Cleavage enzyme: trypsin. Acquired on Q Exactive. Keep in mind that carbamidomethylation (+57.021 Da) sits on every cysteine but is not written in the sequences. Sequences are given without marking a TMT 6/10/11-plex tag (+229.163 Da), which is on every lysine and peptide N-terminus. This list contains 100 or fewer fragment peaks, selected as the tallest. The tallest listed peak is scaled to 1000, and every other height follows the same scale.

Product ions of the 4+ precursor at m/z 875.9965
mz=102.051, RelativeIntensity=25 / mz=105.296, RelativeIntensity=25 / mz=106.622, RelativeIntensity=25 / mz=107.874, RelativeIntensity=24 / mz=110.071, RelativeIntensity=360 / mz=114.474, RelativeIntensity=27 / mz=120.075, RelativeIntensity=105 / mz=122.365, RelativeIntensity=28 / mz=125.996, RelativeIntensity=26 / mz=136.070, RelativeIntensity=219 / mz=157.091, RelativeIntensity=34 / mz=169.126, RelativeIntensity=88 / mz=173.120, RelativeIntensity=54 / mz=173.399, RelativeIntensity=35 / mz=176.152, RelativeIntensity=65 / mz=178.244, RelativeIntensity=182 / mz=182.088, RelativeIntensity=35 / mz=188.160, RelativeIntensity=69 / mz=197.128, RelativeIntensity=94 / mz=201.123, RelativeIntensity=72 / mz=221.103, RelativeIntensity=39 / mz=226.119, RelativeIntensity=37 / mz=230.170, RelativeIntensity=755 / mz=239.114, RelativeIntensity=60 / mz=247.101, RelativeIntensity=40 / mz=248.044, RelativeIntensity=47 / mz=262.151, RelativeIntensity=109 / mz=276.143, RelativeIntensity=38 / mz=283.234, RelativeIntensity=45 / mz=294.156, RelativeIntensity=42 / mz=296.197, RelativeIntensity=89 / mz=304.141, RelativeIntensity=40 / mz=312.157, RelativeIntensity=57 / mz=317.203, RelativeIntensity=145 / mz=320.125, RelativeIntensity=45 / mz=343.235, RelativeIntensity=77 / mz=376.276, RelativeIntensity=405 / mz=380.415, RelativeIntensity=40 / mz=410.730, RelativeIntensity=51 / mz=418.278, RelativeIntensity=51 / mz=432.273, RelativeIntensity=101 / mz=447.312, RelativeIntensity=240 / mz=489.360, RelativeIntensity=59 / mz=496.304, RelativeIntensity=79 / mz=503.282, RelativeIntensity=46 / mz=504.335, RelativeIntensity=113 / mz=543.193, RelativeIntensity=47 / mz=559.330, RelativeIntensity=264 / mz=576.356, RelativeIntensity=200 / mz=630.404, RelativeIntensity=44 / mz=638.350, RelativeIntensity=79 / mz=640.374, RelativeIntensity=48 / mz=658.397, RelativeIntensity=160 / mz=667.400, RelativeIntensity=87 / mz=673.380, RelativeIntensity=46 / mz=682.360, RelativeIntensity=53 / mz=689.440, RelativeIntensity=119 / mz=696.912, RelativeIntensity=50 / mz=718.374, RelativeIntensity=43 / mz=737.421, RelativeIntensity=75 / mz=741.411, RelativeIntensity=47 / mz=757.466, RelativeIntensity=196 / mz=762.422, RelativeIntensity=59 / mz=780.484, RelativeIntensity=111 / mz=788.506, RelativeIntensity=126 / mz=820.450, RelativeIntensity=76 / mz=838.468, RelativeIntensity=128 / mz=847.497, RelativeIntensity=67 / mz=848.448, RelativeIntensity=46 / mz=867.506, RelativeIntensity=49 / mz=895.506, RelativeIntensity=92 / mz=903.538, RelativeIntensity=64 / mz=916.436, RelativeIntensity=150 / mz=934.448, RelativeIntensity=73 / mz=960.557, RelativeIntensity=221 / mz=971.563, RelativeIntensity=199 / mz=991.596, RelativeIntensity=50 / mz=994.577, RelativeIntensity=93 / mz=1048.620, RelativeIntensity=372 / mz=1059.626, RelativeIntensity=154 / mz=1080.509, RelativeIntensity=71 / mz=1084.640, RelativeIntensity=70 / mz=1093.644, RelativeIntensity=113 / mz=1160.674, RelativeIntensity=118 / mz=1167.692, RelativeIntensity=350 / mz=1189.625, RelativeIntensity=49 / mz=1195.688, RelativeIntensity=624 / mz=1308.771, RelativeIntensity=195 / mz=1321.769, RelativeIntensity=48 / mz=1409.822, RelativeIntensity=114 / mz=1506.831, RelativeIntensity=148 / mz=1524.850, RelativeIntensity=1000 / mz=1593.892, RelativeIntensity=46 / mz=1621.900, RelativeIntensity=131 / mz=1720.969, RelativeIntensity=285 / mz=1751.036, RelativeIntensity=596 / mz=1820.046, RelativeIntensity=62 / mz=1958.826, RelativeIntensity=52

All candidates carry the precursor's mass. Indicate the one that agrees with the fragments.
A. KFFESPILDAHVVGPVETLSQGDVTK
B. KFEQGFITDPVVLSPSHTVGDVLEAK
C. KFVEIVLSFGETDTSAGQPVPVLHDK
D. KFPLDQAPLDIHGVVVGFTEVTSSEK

B fits best. Count the b and y ions that match: 3 for A, 21 for B, 1 for C and 1 for D.

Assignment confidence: 0.99
Fragment assignments: 110.071 [imm H], 197.128 [PV internal], 201.123 [LS internal], 221.103 [HT-H2O internal], 230.170 [tag ion], 239.114 [HT internal], 296.197 [PVV internal], 312.157 [DPV internal], 376.276 [y1], 432.273 [b3²⁺], 447.312 [y2], 496.304 [b4²⁺], 559.330 [y3-NH3], 576.356 [y3], 689.440 [y4], 741.411 [y12²⁺], 788.506 [y5], 903.538 [y6], 960.557 [y7], 991.596 [b4], 1048.620 [b5], 1059.626 [y8], 1160.674 [y9], 1167.692 [a6], 1195.688 [b6], 1308.771 [b7], 1409.822 [b8], 1506.831 [b9-H2O], 1524.850 [b9], 1621.900 [b10], 1720.969 [b11], 1820.046 [b12]